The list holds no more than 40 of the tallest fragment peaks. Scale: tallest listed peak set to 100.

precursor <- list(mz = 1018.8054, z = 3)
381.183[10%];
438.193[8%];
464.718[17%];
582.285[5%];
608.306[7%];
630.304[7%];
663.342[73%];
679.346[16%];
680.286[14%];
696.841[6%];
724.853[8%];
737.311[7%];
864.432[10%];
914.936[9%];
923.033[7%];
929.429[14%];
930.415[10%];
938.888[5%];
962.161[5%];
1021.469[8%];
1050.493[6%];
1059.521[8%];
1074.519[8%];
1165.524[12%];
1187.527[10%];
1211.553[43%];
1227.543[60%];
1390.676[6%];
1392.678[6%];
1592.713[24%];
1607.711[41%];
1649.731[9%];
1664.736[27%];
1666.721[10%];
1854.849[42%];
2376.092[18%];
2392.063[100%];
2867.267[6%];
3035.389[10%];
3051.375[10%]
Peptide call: none found
Precursor neutral mass: 3053.394 Da

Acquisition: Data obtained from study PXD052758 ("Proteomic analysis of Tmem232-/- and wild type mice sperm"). Sample: Mus musculus. Experimental condition: material: sperm from caudal epididymis; time: 8 weeks old; multiplexed genotypes: Tmem232 knockout and wild type. Proteins were cut into peptides with trypsin. Run on timsTOF Pro. Note that fragments of known charge are reported as if singly charged.